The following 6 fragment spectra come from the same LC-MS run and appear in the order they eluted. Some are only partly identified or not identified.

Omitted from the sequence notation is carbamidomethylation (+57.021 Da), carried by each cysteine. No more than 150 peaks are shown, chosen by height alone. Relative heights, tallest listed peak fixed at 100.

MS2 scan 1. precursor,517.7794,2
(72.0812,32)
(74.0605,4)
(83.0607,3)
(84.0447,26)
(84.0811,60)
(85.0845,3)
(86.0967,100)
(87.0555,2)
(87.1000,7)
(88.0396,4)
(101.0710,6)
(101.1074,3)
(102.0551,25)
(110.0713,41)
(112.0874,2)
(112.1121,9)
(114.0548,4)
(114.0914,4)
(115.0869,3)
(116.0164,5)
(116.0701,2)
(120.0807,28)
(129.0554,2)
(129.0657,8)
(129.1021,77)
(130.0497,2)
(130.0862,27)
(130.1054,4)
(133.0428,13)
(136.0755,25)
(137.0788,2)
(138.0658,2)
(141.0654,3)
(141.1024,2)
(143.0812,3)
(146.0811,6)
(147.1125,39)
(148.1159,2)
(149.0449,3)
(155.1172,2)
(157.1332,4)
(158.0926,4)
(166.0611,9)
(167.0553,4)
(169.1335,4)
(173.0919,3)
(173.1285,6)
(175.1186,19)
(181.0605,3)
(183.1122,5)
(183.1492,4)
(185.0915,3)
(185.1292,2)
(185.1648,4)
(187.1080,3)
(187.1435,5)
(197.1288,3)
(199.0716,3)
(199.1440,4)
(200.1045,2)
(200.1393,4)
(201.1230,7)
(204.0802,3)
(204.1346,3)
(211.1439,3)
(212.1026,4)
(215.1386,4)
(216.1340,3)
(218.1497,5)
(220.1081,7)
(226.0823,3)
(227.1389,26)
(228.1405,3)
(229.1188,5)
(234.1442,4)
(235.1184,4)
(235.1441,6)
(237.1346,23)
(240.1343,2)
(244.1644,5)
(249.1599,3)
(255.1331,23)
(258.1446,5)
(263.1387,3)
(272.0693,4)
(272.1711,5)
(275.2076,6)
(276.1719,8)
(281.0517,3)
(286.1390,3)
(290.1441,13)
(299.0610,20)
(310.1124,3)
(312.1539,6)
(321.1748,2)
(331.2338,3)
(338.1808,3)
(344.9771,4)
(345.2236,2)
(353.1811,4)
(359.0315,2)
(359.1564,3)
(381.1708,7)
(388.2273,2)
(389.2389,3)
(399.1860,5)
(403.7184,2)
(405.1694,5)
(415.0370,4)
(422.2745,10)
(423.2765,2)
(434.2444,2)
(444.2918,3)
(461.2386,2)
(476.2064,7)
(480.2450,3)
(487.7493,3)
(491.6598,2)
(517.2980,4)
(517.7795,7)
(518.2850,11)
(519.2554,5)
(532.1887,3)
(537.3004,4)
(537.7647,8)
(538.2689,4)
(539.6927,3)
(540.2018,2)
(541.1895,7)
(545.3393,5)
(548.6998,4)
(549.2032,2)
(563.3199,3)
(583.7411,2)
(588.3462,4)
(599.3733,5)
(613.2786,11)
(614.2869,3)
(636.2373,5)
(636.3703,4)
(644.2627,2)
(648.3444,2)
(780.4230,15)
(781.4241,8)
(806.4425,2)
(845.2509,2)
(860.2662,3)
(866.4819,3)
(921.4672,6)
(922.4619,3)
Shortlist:
1. (+26)-LDGSVDFKK (likely)
Assigned peaks:
147.11	y1
275.21	y2
422.27	y3
537.30	y4
636.37	y5
780.42	y7
255.13	b2
312.15	b3
399.19	b4
613.28	b6
129.10	y1-H2O
130.09	y1-NH3
480.25	b5-H2O
112.11	a1
227.14	a2
517.78	precursor 2+
359.16	internal-DGSV
72.08	immonium V
84.08	immonium K-NH3
86.10	immonium L/I
88.04	immonium D
101.11	immonium K
120.08	immonium F
85.08	immonium K-NH3 iso1
87.10	immonium L/I iso1
130.11	y1-H2O iso1
148.12	y1 iso1
228.14	a2 iso1
423.28	y3 iso1
614.29	b6 iso1
781.42	y7 iso1

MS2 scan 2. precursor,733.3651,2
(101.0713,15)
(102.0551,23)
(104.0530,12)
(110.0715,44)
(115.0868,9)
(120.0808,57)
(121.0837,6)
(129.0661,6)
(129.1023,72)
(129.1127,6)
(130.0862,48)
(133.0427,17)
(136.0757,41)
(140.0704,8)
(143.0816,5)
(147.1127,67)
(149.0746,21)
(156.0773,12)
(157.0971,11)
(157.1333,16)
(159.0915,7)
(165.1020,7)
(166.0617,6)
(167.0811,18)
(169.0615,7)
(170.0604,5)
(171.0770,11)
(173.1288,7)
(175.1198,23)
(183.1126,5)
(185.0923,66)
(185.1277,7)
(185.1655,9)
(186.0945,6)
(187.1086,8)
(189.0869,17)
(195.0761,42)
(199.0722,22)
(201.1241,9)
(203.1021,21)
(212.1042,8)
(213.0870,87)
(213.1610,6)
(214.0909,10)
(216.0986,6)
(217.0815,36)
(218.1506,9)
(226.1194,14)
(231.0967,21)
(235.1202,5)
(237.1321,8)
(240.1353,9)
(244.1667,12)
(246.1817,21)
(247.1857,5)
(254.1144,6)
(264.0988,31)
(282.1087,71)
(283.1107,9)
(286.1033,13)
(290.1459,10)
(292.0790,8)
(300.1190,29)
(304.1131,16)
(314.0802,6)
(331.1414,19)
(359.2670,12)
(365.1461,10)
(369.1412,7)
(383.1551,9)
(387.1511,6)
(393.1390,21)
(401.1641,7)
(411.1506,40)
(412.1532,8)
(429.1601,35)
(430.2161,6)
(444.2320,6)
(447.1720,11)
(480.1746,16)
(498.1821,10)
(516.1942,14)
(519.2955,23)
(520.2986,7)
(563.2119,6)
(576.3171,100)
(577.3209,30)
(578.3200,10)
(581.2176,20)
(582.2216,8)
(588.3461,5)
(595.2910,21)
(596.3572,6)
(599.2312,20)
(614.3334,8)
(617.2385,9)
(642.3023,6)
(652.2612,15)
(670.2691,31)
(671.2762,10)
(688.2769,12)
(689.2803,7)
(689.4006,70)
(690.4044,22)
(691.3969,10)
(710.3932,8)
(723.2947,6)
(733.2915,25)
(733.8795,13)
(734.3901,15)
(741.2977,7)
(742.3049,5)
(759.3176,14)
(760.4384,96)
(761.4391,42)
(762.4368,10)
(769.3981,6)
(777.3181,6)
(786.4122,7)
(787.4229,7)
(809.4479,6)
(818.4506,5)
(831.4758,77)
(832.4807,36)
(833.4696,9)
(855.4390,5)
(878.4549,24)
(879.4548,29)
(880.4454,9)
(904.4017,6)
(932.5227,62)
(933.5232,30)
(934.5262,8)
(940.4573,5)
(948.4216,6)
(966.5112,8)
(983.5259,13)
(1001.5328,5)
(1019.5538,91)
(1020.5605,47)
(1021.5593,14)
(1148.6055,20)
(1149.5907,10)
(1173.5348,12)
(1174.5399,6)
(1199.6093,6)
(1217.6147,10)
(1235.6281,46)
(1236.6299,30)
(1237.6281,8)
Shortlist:
1. (ac)-STSESTAALGCLVK (possible)
Assigned peaks:
147.11	y1
246.18	y2
359.27	y3
519.30	y4
576.32	y5
689.40	y6
760.44	y7
831.48	y8
932.52	y9
1019.55	y10
1148.61	y11
1235.63	y12
231.10	b2
447.17	b4
777.32	b8
129.10	y1-H2O
130.09	y1-NH3
1217.61	y12-H2O
213.09	b2-H2O
300.12	b3-H2O
429.16	b4-H2O
516.19	b5-H2O
617.24	b6-H2O
688.28	b7-H2O
759.32	b8-H2O
102.06	a1
203.10	a2
115.09	internal-AA-CO
143.08	internal-AA
157.13	internal-AL-CO
171.08	internal-TS-H2O
185.13	internal-AL
185.17	internal-LV-CO
189.09	internal-TS
199.07	internal-SE-H2O
213.16	internal-LV
217.08	internal-SE
286.10	internal-SES-H2O
304.11	internal-SES
331.14	internal-LGC
133.04	immonium C(cam)
214.09	b2-H2O iso1
247.19	y2 iso1
520.30	y4 iso1
577.32	y5 iso1
578.32	y5 iso2
689.28	b7-H2O iso1
690.40	y6 iso1
761.44	y7 iso1
762.44	y7 iso2
832.48	y8 iso1
933.52	y9 iso1
934.53	y9 iso2
1020.56	y10 iso1
1021.56	y10 iso2
1236.63	y12 iso1
1237.63	y12 iso2

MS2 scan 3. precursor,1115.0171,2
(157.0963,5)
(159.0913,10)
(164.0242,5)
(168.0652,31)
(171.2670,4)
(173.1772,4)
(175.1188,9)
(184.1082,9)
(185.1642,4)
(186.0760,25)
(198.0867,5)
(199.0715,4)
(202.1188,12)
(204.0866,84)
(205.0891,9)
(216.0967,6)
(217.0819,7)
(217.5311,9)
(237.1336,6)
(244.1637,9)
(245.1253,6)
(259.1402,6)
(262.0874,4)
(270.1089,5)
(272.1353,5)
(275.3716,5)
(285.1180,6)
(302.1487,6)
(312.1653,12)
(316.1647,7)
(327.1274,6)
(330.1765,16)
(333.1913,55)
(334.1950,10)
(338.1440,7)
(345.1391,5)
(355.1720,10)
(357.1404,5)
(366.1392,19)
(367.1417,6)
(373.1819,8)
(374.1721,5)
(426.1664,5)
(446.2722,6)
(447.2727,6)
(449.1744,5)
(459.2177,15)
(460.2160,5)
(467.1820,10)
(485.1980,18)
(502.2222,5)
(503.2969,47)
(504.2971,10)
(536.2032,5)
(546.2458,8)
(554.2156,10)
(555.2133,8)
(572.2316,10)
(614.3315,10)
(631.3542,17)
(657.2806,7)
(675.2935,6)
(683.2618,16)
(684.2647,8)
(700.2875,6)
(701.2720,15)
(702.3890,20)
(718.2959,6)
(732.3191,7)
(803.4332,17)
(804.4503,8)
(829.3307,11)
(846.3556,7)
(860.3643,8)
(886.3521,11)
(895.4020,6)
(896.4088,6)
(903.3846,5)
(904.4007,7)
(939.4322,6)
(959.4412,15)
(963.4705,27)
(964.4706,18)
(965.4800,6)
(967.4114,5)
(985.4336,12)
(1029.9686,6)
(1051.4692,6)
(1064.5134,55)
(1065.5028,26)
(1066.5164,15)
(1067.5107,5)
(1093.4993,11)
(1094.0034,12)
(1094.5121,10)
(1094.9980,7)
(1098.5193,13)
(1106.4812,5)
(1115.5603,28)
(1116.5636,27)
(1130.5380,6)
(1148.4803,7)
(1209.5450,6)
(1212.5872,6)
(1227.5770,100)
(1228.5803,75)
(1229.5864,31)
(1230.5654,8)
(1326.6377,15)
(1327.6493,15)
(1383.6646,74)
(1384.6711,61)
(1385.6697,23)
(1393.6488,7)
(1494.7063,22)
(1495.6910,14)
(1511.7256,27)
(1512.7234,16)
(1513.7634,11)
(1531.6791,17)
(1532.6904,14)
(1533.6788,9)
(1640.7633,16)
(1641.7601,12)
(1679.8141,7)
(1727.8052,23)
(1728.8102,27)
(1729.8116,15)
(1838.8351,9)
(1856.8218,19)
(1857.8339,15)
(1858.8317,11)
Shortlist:
1. AGSR(cit)ESEQGVYTCTAQGIWK (probable)
Mods: citrullination on R4
Molecular formula: C94H145N27O34S
Monoisotopic mass: 2228.0168 Da
Error: +1.3 ppm
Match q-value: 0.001
Order not fixed by the main ion series: A1-S3, W19-K20
Assigned peaks:
333.19	y2
446.27	y3
503.30	y4
631.35	y5
702.39	y6
803.43	y7
963.47	y8
1064.51	y9
1227.58	y10
1326.64	y11
1383.66	y12
1511.73	y13
1640.76	y14
1727.81	y15
1856.82	y16
216.10	b3
373.18	b4
502.22	b5
718.30	b7
846.36	b8
903.38	b9
316.16	y2-NH3
614.33	y5-NH3
1494.71	y13-NH3
1838.84	y16-H2O
198.09	b3-H2O
355.17	b4-H2O
485.20	b5-NH3
572.23	b6-NH3
700.29	b7-H2O
701.27	b7-NH3
829.33	b8-NH3
886.35	b9-NH3
1148.48	b11-NH3
1106.48	precursor-NH3 2+
157.10	internal-GV
199.07	internal-ES-H2O
217.08	internal-ES
245.13	internal-SR(cit)
327.13	internal-SEQ-H2O
345.14	internal-SEQ
159.09	immonium W
334.20	y2 iso1
504.30	y4 iso1
964.47	y8 iso1
965.48	y8 iso2
1228.58	y10 iso1
1229.59	y10 iso2
1327.65	y11 iso1
1384.67	y12 iso1
1385.67	y12 iso2
1512.72	y13 iso1
1641.76	y14 iso1
1728.81	y15 iso1
1729.81	y15 iso2
1857.83	y16 iso1
1858.83	y16 iso2

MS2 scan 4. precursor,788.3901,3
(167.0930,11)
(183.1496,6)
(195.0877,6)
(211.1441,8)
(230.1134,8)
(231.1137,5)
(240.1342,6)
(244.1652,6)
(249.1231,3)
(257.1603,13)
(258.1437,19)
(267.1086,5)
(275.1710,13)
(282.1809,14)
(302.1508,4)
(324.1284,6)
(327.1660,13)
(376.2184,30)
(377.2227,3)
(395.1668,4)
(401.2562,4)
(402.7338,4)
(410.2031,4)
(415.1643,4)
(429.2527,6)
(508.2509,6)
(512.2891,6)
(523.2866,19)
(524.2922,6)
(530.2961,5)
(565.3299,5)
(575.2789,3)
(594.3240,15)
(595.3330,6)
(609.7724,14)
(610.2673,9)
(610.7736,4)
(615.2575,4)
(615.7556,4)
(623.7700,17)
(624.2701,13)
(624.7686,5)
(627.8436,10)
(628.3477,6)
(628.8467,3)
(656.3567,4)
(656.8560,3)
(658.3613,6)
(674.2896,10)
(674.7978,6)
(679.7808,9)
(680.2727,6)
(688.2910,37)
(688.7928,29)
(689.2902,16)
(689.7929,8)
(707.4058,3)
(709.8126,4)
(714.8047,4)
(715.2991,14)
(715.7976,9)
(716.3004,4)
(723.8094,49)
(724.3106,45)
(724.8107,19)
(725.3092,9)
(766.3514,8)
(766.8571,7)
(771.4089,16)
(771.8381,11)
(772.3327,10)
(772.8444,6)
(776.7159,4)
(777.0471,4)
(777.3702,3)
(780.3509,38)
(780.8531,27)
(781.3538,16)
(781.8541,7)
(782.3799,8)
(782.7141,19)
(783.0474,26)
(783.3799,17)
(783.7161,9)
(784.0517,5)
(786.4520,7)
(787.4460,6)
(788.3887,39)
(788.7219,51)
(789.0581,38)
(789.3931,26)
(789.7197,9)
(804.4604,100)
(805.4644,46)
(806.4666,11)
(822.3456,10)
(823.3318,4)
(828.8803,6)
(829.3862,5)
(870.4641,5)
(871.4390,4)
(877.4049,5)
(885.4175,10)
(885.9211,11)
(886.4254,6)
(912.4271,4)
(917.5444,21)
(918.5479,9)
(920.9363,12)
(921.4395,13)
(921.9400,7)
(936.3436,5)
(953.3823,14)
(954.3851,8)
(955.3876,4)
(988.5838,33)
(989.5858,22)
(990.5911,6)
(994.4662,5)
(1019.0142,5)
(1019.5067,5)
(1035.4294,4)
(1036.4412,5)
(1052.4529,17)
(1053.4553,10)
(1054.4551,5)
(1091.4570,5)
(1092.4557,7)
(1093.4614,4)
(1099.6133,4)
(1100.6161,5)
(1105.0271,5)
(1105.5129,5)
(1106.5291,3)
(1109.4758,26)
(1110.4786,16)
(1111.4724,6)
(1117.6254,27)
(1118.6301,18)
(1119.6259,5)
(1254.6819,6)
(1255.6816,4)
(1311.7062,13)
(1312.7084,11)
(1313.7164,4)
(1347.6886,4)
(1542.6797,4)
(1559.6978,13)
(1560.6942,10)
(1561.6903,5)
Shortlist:
1. (+26)-KGDTFSCMVGHEALPLAFTQK (probable)
Mods: an acetaldehyde adduct on the N-terminus
Monoisotopic mass: 2362.1450 Da
Error: +1.5 ppm
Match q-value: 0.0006
Order not fixed by the main ion series: G2-D3, T4-F5, S6-C7, Q20-K21
Assigned peaks:
275.17	y2
376.22	y3
523.29	y4
594.32	y5
707.41	y6
804.46	y7
402.73	y7 2+
917.54	y8
988.58	y9
1117.63	y10
1254.68	y11
627.84	y11 2+
1311.71	y12
656.36	y12 2+
771.41	y14 2+
1105.03	y20 2+
327.17	b3
575.28	b5
822.35	b7
953.38	b8
1052.45	b9
1109.48	b10
623.77	b11 2+
688.29	b12 2+
723.81	b13 2+
1559.70	b14
780.35	b14 2+
828.88	b15 2+
885.42	b16 2+
920.94	b17 2+
994.47	b18 2+
257.16	y2-H2O
258.14	y2-NH3
786.45	y7-H2O
1099.61	y10-H2O
410.20	b4-H2O
1035.43	b9-NH3
1091.46	b10-H2O
1092.46	b10-NH3
615.26	b11-NH3 2+
679.78	b12-NH3 2+
714.80	b13-H2O 2+
715.30	b13-NH3 2+
1542.68	b14-NH3
771.84	b14-NH3 2+
912.43	b17-NH3 2+
782.38	precursor-H2O 3+
782.71	precursor-NH3 3+
788.39	precursor 3+
167.09	internal-GH-CO
183.15	internal-LP-CO
195.09	internal-GH
211.14	internal-LP
230.11	internal-TQ
231.11	internal-MV
249.12	internal-TF
267.11	internal-HE
282.18	internal-ALP
324.13	internal-GHE
395.17	internal-GHEA
530.30	internal-PLAFT
377.22	y3 iso1
524.29	y4 iso1
595.33	y5 iso1
615.76	b11-NH3 2+ iso1
624.27	b11 2+ iso1
624.77	b11 2+ iso2
628.35	y11 2+ iso1
628.85	y11 2+ iso2
656.86	y12 2+ iso1
688.79	b12 2+ iso1
689.29	b12 2+ iso2
689.79	b12 2+ iso3
715.80	b13-NH3 2+ iso1
716.30	b13-NH3 2+ iso2
724.31	b13 2+ iso1
724.81	b13 2+ iso2
725.31	b13 2+ iso3
772.33	b14-NH3 2+ iso1
780.85	b14 2+ iso1
781.35	b14 2+ iso2
781.85	b14 2+ iso3
783.05	precursor-NH3 3+ iso1
783.38	precursor-NH3 3+ iso2
783.72	precursor-NH3 3+ iso3
788.72	precursor 3+ iso1
789.06	precursor 3+ iso2
789.39	precursor 3+ iso3
805.46	y7 iso1
806.47	y7 iso2
829.39	b15 2+ iso1
885.92	b16 2+ iso1
886.43	b16 2+ iso2
918.55	y8 iso1
921.44	b17 2+ iso1
921.94	b17 2+ iso2
954.39	b8 iso1
955.39	b8 iso2
989.59	y9 iso1
990.59	y9 iso2
1036.44	b9-NH3 iso1
1053.46	b9 iso1
1054.46	b9 iso2
1093.46	b10-NH3 iso1
1100.62	y10-H2O iso1
1110.48	b10 iso1
1111.47	b10 iso2
1118.63	y10 iso1
1119.63	y10 iso2
1255.68	y11 iso1
1312.71	y12 iso1
1313.72	y12 iso2
1560.69	b14 iso1
1561.69	b14 iso2

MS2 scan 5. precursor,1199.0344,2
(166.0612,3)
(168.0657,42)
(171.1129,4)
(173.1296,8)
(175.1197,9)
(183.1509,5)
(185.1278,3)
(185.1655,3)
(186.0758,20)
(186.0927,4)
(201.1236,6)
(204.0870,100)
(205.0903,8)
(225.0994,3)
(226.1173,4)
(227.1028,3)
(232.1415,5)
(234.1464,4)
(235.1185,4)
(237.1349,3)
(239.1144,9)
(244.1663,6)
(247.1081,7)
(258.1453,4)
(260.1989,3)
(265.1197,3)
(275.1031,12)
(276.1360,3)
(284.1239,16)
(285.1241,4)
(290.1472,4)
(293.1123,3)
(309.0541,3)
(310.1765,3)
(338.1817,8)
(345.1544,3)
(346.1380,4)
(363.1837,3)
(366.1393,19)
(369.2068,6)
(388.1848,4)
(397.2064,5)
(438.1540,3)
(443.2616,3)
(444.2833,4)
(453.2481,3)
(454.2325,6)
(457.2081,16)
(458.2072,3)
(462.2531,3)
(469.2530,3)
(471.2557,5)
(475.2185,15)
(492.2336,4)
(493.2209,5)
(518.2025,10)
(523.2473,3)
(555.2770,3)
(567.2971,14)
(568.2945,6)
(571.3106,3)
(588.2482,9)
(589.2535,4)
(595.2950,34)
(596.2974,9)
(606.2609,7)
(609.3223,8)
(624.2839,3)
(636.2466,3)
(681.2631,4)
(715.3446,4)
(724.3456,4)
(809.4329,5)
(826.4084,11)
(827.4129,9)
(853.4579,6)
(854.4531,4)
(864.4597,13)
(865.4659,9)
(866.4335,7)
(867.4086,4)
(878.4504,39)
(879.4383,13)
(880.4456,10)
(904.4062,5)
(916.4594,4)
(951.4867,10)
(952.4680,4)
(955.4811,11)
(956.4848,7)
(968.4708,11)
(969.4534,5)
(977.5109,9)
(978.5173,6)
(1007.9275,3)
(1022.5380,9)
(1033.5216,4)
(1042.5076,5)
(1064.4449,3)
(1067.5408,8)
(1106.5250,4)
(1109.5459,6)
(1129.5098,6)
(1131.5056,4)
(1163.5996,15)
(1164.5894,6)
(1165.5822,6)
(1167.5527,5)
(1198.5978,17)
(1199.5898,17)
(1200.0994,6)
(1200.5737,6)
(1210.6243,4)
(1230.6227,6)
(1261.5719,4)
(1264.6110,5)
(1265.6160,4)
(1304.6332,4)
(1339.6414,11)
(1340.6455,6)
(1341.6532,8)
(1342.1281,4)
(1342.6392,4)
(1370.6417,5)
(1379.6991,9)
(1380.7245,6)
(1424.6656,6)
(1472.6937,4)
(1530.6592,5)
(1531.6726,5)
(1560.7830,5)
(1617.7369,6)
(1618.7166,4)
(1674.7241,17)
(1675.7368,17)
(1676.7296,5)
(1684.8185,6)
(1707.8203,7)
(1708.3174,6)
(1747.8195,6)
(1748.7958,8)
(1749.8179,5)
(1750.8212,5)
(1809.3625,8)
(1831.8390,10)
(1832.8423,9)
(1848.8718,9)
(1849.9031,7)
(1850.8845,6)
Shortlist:
1. (ac)-SYLSMVGSCCTSASPTVCFLK (probable)
Mods: acetylation on the N-terminus
Molecular formula: C101H161N25O34S4
Monoisotopic mass: 2396.0521 Da
Error: +0.9 ppm
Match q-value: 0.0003
Order not fixed by the main ion series: S1-Y2, L3-S4, M5-V6, P15-V17, C18-F19, L20-K21
Assigned peaks:
260.20	y2
567.30	y4
864.46	y7
951.49	y8
1022.54	y9
1109.55	y10
555.28	y10 2+
1210.62	y11
1370.64	y12
1530.66	y13
1617.74	y14
1674.72	y15
293.11	b2
493.22	b4
867.41	b8
275.10	b2-H2O
388.18	b3-H2O
475.22	b4-H2O
606.26	b5-H2O
265.12	a2
865.47	y7 iso1
1531.67	y13 iso1
1675.74	y15 iso1
1676.73	y15 iso2

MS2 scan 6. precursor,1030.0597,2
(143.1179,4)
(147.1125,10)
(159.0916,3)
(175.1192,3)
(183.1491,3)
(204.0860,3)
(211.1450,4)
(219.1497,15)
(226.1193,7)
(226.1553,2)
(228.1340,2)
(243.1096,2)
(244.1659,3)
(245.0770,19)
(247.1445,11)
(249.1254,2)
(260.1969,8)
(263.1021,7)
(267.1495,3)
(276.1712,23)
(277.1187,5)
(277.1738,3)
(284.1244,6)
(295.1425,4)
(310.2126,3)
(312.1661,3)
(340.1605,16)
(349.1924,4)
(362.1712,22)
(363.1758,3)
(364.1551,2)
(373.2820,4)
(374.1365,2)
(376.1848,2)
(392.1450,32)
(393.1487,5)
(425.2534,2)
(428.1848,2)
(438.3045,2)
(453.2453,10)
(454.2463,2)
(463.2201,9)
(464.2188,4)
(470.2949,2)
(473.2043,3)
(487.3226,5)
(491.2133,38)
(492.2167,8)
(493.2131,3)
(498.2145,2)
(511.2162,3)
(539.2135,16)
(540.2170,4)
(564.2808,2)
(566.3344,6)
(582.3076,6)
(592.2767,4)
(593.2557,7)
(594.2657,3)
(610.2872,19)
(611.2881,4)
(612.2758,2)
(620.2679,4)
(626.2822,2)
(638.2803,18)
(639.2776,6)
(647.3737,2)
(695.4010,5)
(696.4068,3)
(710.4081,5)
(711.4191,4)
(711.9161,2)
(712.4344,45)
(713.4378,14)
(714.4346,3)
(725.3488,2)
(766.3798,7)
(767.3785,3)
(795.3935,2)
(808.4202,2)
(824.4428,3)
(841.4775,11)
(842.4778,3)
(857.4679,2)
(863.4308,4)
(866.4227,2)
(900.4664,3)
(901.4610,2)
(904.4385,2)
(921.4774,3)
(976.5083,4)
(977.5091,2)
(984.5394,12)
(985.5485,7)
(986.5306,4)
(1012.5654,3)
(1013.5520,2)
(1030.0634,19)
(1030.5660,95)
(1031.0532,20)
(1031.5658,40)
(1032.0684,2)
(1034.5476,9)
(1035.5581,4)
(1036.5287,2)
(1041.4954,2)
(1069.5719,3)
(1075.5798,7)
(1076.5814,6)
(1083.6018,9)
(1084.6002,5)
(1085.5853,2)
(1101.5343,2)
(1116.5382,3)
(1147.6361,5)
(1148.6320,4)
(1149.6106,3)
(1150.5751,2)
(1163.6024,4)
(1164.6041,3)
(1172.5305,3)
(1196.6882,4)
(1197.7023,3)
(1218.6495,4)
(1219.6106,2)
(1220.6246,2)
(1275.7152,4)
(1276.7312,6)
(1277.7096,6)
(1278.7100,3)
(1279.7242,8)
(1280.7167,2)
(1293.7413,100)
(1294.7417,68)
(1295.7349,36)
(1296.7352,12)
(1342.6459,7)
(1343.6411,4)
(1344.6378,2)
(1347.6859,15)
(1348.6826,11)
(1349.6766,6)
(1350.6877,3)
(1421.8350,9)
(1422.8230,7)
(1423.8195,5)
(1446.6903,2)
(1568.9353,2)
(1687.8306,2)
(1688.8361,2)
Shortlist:
1. VFDEFKPLVE(me)EPQNLIK (probable)
Mods: methylation on E10
Molecular formula: C97H151N21O28
Monoisotopic mass: 2058.1037 Da
Error: +0.5 ppm
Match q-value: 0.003
Order not fixed by the main ion series: V1-F2, P12-Q13
Assigned peaks:
147.11	y1
260.20	y2
373.28	y3
487.32	y4
712.43	y6
841.48	y7
984.54	y8
1083.60	y9
1196.69	y10
1293.74	y11
647.37	y11 2+
1421.84	y12
247.14	b2
362.17	b3
491.21	b4
638.28	b5
766.38	b6
863.43	b7
976.51	b8
1075.58	b9
1218.65	b10
1347.69	b11
900.47	b15 2+
470.29	y4-NH3
695.40	y6-NH3
824.44	y7-NH3
1275.72	y11-H2O
1276.73	y11-NH3
473.20	b4-H2O
620.27	b5-H2O
219.15	a2
463.22	a4
610.29	a5
1030.06	precursor 2+
183.15	internal-PL-CO
211.15	internal-PL
226.12	internal-PQ
226.16	internal-KP
228.13	internal-NL
243.11	internal-QN
245.08	internal-DE
249.13	internal-EF-CO
263.10	internal-FD
276.17	internal-FK
277.12	internal-EF
310.21	internal-PLV
340.16	internal-PQN
374.14	internal-FDE-H2O
392.15	internal-FDE
438.30	internal-KPLV
453.25	internal-PQNL
539.21	internal-FDEF
277.17	internal-FK iso1
363.18	b3 iso1
393.15	internal-FDE iso1
454.25	internal-PQNL iso1
464.22	a4 iso1
492.22	b4 iso1
540.22	internal-FDEF iso1
611.29	a5 iso1
639.28	b5 iso1
696.41	y6-NH3 iso1
713.44	y6 iso1
714.43	y6 iso2
767.38	b6 iso1
842.48	y7 iso1
977.51	b8 iso1
985.55	y8 iso1
1076.58	b9 iso1
1084.60	y9 iso1
1294.74	y11 iso1
1295.73	y11 iso2
1296.74	y11 iso3
1348.68	b11 iso1
1349.68	b11 iso2
1350.69	b11 iso3

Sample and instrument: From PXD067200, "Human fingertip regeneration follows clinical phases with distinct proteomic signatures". Source organism: Homo sapiens. The sample: material: wound fluid; clinical group: fingertip amputation wound; treatment: silicone finger cap. The digestion used trypsin. Acquisition instrument: Q Exactive HF.